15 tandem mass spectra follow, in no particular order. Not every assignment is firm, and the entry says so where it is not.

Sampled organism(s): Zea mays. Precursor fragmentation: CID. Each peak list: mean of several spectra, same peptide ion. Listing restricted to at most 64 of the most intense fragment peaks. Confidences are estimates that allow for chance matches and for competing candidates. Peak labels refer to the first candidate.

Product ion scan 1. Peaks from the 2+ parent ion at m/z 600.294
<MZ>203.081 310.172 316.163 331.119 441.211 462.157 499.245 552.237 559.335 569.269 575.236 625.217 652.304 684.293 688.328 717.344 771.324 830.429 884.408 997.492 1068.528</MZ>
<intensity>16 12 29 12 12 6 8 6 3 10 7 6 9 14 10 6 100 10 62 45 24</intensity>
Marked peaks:
ion	m/z
b2	203.081
y2	310.172
b3	316.163
internal-SDQ	331.119
y3	441.211
internal-SDQM	462.157
y8^2	499.245
y4-NH3	552.237
y4	569.269
y5	684.293
y6	771.324
y7	884.408
y8	997.492
y9	1068.528
Matches:
#1 MALISDQMYK | 0.99
Cleavages seen: 8 of 9

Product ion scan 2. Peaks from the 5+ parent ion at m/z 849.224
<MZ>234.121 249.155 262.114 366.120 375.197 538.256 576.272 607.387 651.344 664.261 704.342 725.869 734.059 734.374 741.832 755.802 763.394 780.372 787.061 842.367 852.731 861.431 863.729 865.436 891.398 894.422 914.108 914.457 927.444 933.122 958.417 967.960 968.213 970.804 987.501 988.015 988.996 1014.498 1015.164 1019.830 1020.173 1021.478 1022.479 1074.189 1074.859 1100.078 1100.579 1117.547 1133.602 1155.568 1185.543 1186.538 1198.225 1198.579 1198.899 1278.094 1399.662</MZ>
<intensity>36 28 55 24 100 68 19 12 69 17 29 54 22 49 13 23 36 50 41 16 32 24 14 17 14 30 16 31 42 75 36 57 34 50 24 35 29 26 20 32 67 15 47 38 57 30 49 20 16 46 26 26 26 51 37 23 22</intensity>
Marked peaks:
ion	m/z
a2	234.121
b2	262.114
internal-SYD	366.120
b3	375.197
b4	538.256
y5	607.387
b5	651.344
y19^3	763.394
b6	780.372
b7	894.422
y23^3	914.108
y23^3 isotope	914.457
y24^3	933.122
y25^3	970.804
y17^2	987.501
y17^2 isotope	988.015
y26^3	1019.830
y26^3 isotope	1020.173
b8	1022.479
y27^3	1074.189
b9	1185.543
b9 isotope	1186.538
Matches:
#1 NFIYIENQYFLGSSYDWKPEGIKPEDIDC[Carbamidomethyl]LHLIPK | 0.90
Cleavages seen: 14 of 34

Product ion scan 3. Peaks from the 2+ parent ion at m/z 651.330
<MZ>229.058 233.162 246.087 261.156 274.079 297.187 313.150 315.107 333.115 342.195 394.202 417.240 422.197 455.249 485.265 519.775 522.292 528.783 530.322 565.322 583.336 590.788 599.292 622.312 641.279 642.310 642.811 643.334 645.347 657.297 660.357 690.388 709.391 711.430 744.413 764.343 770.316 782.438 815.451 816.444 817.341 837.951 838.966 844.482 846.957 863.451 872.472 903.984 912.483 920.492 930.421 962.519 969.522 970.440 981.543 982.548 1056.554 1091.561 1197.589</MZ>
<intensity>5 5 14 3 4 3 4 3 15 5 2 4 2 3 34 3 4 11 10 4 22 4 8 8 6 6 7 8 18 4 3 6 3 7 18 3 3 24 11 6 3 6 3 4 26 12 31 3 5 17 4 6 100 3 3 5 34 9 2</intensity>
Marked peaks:
ion	m/z
b2-NH3	229.058
b2	246.087
internal-SPGA	313.150
b3-H2O	315.107
b3	333.115
internal-DLL	342.195
y3	417.240
y9^2	485.265
y10-H2O^2	519.775
y10^2	528.783
y4	530.322
precursor-H2O^2	642.310
precursor-NH3^2	642.811
y5	645.347
b7	657.297
y6	744.413
y7	815.451
y7 isotope	816.444
y8	872.472
y9	969.522
y10	1056.554
Matches:
#1 NMSPGAVDLLER | 0.99
Cleavages seen: 8 of 11

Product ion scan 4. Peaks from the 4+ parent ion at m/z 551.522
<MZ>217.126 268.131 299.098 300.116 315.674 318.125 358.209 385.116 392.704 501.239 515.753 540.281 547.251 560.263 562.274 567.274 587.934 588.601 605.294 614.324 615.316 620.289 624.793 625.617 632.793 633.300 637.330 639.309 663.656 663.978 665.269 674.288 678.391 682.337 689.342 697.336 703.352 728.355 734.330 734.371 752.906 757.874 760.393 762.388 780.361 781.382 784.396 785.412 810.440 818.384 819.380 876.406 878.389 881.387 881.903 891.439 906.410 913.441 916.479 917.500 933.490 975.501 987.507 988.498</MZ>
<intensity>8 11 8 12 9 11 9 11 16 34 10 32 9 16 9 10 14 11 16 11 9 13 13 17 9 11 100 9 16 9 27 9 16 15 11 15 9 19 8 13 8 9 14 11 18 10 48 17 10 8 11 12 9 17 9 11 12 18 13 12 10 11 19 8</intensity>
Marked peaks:
ion	m/z
y4	501.239
precursor-NH3^4	547.251
y15^3	587.934
y5	614.324
y16^3	625.617
y11^2	632.793
y11^2 isotope	633.300
b6	689.342
y6	728.355
y13^2	757.874
y15^2	881.387
y15^2 isotope	881.903
b16-H2O^2	891.439
y8-H2O	975.501
Matches:
#1 NTILSC[Carbamidomethyl]HLGVDQHNLPDNR | 0.90
Cleavages seen: 7 of 18

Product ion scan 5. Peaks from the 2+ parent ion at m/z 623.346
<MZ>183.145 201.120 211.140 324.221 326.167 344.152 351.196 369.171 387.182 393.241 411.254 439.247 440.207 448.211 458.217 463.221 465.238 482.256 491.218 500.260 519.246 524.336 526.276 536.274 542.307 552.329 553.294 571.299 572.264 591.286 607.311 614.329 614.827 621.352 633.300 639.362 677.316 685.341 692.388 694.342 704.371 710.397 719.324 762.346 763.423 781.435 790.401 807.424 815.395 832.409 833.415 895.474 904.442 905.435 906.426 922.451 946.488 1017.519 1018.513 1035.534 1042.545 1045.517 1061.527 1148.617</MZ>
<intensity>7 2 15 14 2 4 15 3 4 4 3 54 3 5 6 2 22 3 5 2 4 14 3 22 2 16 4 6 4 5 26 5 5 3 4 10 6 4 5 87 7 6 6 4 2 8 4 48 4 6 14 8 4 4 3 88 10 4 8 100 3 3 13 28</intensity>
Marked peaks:
ion	m/z
a2	183.145
internal-IS	201.120
b2	211.140
b3	324.221
internal-SAAN	344.152
y3	351.196
internal-DISA	387.182
a4	411.254
b4	439.247
y4-NH3	448.211
y4	465.238
y5-NH3	519.246
a5	524.336
y5	536.274
b5	552.329
y6	607.311
precursor-H2O^2	614.329
precursor-NH3^2	614.827
b6-H2O	621.352
b6	639.362
y7-NH3	677.316
b7-H2O	692.388
y7	694.342
b7	710.397
b8-H2O	763.423
b8	781.435
y8-NH3	790.401
y8	807.424
b9	895.474
y9-H2O	904.442
y9-H2O isotope	905.435
y9-H2O 2nd isotope	906.426
y9	922.451
y10-H2O	1017.519
y10-NH3	1018.513
y10	1035.534
b10	1042.545
y11	1148.617
Matches:
#1 PLLDISAANFGK | 0.99
Cleavages seen: 10 of 11

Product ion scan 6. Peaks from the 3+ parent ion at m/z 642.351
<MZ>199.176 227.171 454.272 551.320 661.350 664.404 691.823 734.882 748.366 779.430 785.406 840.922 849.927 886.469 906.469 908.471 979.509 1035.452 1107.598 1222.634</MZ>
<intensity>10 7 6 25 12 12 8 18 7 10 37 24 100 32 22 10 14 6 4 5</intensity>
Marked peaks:
ion	m/z
a2	199.176
b2	227.171
y4	454.272
y5	551.320
y12^2	661.350
y6	664.404
y13^2	734.882
y7	779.430
y14^2	785.406
y15-H2O^2	840.922
y15^2	849.927
y16^2	906.469
y8	908.471
y9	979.509
y10	1107.598
y11	1222.634
Matches:
#1 LIETFVDKAEDLPHLGK | 0.99
Cleavages seen: 13 of 16

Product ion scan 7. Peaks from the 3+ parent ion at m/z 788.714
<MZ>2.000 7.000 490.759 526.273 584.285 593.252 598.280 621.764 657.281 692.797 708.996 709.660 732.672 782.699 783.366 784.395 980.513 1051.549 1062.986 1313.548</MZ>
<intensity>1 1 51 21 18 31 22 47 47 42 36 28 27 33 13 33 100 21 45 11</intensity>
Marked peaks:
ion	m/z
y9^2	490.759
y10^2	526.273
y5	584.285
b7	598.280
y25^3	708.996
y26^3	732.672
precursor-H2O^3	782.699
y7	784.395
y9	980.513
y10	1051.549
y25^2	1062.986
b18	1313.548
Matches:
#1 PAAPSSSSGSGGGGAGGAAPVTVNHASR | 0.60

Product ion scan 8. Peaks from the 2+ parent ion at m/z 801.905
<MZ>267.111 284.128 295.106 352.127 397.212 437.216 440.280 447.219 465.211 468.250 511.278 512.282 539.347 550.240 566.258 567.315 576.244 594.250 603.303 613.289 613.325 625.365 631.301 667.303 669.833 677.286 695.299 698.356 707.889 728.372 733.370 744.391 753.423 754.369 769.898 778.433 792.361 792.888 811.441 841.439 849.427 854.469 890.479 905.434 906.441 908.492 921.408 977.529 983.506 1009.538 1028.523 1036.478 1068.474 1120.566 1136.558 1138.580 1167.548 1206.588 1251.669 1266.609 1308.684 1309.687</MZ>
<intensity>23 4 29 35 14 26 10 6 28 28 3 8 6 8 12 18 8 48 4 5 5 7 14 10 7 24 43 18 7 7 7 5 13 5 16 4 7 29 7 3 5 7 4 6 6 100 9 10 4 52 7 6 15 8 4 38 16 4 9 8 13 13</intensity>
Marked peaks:
ion	m/z
a2	267.111
y2	284.128
b2	295.106
b3	352.127
y3	397.212
a4	437.216
internal-FGLE	447.219
b4	465.211
y4	468.250
internal-PLMVA	512.282
a5	566.258
y5	567.315
b5-H2O	576.244
b5	594.250
internal-PLMVAL	625.365
b6-CH4SO	631.301
a6	667.303
b6-H2O	677.286
b6	695.299
y6	698.356
y13^2	728.372
precursor-CH4SO^2	769.898
b7	792.361
precursor-H2O^2	792.888
y7	811.441
b8-CH4SO	841.439
b8	905.434
b8 isotope	906.441
y8	908.492
y9	1009.538
b9	1036.478
y10-H2O	1120.566
y10	1138.580
b11	1206.588
y11	1251.669
y12	1308.684
y12 isotope	1309.687
Matches:
#1 M[Oxidation]FGLETPLMVALQH | 0.99
Cleavages seen: 12 of 13

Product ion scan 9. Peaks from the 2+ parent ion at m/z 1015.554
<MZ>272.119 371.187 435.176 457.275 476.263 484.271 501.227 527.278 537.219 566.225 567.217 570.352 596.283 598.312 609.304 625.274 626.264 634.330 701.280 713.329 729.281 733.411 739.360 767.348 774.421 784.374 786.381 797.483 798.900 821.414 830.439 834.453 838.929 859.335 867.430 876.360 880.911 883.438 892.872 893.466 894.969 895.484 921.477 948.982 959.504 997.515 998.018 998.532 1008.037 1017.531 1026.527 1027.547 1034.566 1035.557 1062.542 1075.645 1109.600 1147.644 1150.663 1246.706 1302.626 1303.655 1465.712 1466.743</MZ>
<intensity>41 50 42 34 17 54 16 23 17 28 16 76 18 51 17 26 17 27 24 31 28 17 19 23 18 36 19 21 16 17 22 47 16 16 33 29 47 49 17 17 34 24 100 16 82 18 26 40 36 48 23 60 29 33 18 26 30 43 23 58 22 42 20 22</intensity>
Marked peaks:
ion	m/z
b3	371.187
y4	476.263
b4	484.271
b5	598.312
y6	634.330
b6	713.329
b7-NH3	767.348
b7	784.374
y16^2	830.439
y8	834.453
b8	883.438
y17^2	894.969
y17^2 isotope	895.484
y9	921.477
y10-NH3	1017.531
y10	1034.566
y10 isotope	1035.557
b10	1109.600
y11	1147.644
y12	1246.706
Matches:
#1 LQELNN[Deamidated]AVIISTVTGDLTK | 0.55
#2 LQELN[Deamidated]NAVIISTVTGDLTK | 0.40
The site of the modification is ambiguous.

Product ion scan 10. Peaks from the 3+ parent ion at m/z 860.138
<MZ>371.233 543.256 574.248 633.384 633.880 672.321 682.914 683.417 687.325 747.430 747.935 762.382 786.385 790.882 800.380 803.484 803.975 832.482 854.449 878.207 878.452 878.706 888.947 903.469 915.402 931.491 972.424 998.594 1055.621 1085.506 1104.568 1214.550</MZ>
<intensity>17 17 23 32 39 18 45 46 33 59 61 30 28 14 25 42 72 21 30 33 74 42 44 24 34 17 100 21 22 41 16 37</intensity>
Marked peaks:
ion	m/z
y3	371.233
y10^2	543.256
b12^2	633.384
b12^2 isotope	633.880
y6	672.321
b13^2	682.914
b13^2 isotope	683.417
b14^2	747.430
b14^2 isotope	747.935
y14^2	762.382
y15^2	790.882
y7	800.380
b15^2	803.975
b16^2	832.482
precursor-NH3^3	854.449
y17^2	888.947
y8	915.402
y9	972.424
b9	998.594
b10	1055.621
y10	1085.506
b21^2	1104.568
y11	1214.550
Matches:
#1 PRPPQLIPVGPLVELGDQDDAPVR | 0.90
Cleavages seen: 11 of 23

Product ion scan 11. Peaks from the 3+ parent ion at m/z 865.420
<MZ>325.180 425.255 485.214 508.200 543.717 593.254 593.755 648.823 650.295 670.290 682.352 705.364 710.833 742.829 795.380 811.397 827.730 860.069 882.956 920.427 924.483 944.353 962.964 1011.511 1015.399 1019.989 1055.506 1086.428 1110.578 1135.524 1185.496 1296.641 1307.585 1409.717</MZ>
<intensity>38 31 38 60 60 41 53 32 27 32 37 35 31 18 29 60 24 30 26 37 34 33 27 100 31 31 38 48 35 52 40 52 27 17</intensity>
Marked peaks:
ion	m/z
b3	325.180
y3	425.255
b4	485.214
y11^2	648.823
b6	670.290
y5	682.352
y12^2	705.364
y6	811.397
y17^2	882.956
y7	924.483
b9	944.353
y18^2	962.964
y8	1011.511
b10	1015.399
y19^2	1019.989
y20^2	1055.506
b11	1086.428
y9	1110.578
y21^2	1135.524
b12	1185.496
y11	1296.641
y12	1409.717
Matches:
#1 NPIC[Carbamidomethyl]ANC[Carbamidomethyl]GGAAVLGEVSLEEQHLR | 0.85
#2 PNIC[Carbamidomethyl]ANC[Carbamidomethyl]GGAAVLGEVSLEEQHLR | 0.10
The peaks leave doubt about the order of one residue pair.
Cleavages seen: 16 of 23

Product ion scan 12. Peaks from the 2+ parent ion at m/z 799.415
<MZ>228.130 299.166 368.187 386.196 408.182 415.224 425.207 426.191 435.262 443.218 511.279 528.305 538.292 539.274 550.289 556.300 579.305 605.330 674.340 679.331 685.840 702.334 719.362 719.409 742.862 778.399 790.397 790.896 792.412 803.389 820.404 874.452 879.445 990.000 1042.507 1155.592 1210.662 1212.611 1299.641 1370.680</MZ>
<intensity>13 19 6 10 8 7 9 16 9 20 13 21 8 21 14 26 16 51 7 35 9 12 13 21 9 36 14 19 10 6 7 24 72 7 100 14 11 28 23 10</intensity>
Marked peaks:
ion	m/z
b2	228.130
b3	299.166
b4-H2O	368.187
b4	386.196
a5	415.224
b5-H2O	425.207
b5-NH3	426.191
y3	435.262
b5	443.218
a6	528.305
b6-H2O	538.292
b6-NH3	539.274
y4	550.289
b6	556.300
y5	679.331
y12^2	685.840
b7-NH3	702.334
b7	719.362
y13^2	742.862
y6	778.399
precursor-H2O^2	790.397
precursor-NH3^2	790.896
a8	792.412
b8-NH3	803.389
b8	820.404
y7	879.445
y8	1042.507
y9	1155.592
y10	1212.611
y11	1299.641
y12	1370.680
Matches:
#1 LNASGIYTVEDFLR | 0.99
Cleavages seen: 11 of 13

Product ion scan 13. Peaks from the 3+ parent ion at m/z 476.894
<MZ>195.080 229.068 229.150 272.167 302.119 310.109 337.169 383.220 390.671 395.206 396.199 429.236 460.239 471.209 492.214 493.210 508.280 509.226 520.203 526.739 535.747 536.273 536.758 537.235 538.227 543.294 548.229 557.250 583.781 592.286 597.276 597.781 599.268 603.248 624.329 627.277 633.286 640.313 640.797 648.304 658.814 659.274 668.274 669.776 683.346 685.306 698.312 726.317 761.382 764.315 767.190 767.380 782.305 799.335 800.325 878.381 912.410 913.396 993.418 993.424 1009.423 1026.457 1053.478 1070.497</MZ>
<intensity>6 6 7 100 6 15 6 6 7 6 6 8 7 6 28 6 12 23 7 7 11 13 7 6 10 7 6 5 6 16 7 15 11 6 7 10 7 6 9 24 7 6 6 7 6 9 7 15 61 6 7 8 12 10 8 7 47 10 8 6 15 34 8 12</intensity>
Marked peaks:
ion	m/z
y2	272.167
internal-DGH	310.109
precursor-NH3^3	471.209
y9-H2O^2	526.739
y9^2	535.747
y10-NH3^2	583.781
y10^2	592.286
y11-H2O^2	640.313
y11-NH3^2	640.797
y5	648.304
b6	668.274
y6	761.382
y9	1070.497
Matches:
#1 MNLDGHLFNDPR | 0.90
Cleavages seen: 5 of 11

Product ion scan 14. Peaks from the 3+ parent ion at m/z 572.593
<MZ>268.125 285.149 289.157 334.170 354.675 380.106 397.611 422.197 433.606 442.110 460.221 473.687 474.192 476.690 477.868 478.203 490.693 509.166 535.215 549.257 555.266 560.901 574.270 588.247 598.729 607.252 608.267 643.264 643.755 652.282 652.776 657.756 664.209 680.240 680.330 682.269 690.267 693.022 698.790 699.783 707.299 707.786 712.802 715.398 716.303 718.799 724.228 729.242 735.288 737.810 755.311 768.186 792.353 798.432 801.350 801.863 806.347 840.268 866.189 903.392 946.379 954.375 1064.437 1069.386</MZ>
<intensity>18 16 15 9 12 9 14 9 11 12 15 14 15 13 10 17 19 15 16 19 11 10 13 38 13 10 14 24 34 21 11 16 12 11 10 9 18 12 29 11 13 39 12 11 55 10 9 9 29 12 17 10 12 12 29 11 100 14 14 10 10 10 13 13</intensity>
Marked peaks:
ion	m/z
b3-NH3	268.125
b3	285.149
y8^2	473.687
y8^2 isotope	474.192
y12^3	477.868
y12^3 isotope	478.203
y5	549.257
y10^2	588.247
y11-H2O^2	643.264
y11-NH3^2	643.755
y11^2	652.282
y11^2 isotope	652.776
y12-H2O^2	707.299
y12-NH3^2	707.786
y12^2	716.303
y14-H2O^2	792.353
y14^2	801.350
y14^2 isotope	801.863
y8	946.379
Matches:
#1 NGLQQTQHEMSEDAK | 0.90
Cleavages seen: 6 of 14

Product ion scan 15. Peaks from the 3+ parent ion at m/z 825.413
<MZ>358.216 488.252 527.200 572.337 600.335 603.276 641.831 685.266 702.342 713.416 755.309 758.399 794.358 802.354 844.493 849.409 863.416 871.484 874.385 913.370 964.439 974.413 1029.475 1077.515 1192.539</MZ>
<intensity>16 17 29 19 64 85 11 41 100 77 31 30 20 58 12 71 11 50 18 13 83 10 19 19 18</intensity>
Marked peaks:
ion	m/z
b3	358.216
internal-PNEAD	527.200
a5	572.337
b5	600.335
y5	603.276
y6	702.342
b6	713.416
y14^2	802.354
y7	849.409
b8	871.484
y8	964.439
y9	1077.515
y10	1192.539
Matches:
#1 LLMELIGTPNEADLDFVNENAR | 0.90
Cleavages seen: 10 of 21